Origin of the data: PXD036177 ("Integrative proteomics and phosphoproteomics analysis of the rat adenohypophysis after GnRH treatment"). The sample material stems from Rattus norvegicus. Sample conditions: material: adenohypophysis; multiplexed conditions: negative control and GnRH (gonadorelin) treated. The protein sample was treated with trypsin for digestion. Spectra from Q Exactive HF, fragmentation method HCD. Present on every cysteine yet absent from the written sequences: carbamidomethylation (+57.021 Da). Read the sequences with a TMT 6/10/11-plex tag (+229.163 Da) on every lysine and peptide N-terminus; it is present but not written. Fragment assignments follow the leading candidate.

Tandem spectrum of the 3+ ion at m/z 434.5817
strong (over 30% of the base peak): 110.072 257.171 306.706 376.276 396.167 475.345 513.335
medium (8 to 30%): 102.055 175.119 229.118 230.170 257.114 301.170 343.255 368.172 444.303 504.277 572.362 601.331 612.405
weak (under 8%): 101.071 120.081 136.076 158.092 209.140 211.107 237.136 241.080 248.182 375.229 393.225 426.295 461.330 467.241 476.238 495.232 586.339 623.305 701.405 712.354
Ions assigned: 601.33: y5, 230.17: whole tag, 175.12: y1, 572.36: b3, 102.06: immonium E, 444.30: b2, 343.26: b1, 301.17: y5²⁺, 504.28: y4, 426.30: b2-H2O, 101.07: immonium Q, 701.41: b4, 158.09: y1-NH3
Hits: {"LTQEPESIR": "99%"}
Mods: only the fixed ones
Intensity explained: 22%
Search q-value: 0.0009
Taxon: Rattus norvegicus
Residues whose order the peaks leave open: E6-I8